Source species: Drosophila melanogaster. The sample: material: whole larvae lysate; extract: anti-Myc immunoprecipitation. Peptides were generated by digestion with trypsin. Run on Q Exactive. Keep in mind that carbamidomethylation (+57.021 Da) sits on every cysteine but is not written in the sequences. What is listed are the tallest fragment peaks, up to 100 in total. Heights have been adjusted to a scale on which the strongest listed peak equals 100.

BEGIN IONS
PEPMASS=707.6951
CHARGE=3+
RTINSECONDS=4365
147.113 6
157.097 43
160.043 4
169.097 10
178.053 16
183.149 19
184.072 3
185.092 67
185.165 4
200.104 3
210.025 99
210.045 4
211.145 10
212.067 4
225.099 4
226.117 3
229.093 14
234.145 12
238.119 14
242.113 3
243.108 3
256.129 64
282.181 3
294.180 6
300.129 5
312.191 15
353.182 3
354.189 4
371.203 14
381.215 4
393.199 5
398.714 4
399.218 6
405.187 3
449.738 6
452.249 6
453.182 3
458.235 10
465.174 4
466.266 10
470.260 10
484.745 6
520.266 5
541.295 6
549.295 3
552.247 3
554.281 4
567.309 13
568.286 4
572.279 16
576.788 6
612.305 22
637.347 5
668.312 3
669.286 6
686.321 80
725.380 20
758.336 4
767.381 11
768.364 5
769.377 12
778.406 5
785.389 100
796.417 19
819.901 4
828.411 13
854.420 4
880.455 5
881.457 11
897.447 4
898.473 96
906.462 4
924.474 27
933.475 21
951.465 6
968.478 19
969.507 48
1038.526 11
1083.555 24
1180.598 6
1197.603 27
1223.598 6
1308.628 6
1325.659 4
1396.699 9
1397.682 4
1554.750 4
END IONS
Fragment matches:
y(1): 147.113
a(2): 157.097
internal-PA: 169.097
internal-PL-CO: 183.149
b(2): 185.092
internal-AQ: 200.104
internal-PL: 211.145
internal-SH: 225.099
internal-NN: 229.093
y(2): 234.145
b(3)-H2O: 238.119
internal-QN: 243.108
b(3): 256.129
internal-APL: 282.181
internal-PLT-H2O: 294.180
internal-NNA: 300.129
internal-PLT: 312.191
b(4): 353.182
y(3): 371.203
y(7)++: 393.199
y(8)++: 449.738
internal-NNSH: 453.182
y(4): 458.235
b(5): 466.266
internal-PLTSA: 470.260
internal-PLTSAA: 541.295
b(6)-H2O: 549.295
b(6): 567.309
y(5): 572.279
y(6)-H2O: 668.312
y(6)-NH3: 669.286
y(6): 686.321
b(8): 725.380
y(7)-H2O: 767.381
y(7)-NH3: 768.364
y(15)-NH3++: 769.377
b(9)-H2O: 778.406
y(7): 785.389
b(9): 796.417
y(16)-NH3++: 819.901
y(16)++: 828.411
y(8)-H2O: 880.455
y(8)-NH3: 881.457
y(8): 898.473
b(10)-H2O: 906.462
b(10): 924.474
y(18)++: 933.475
y(9): 969.507
b(11): 1038.526
y(10): 1083.555
y(11): 1197.603
b(13): 1223.598
y(12)-NH3: 1308.628
y(12): 1325.659
y(13): 1396.699
y(15): 1554.750
Assignment: SPAPLTSAAQNNALVNNSHSK
Confidence: 0.95
Competing matches: nothing close
Formula: C88H145N29O32
Monoisotopic mass: 2120.0610 Da
Mass error: +1.1 ppm
Intensity explained: 78%
Neutral mass: 2120.063 Da
Order taken from the database: S1-P2, S7-A8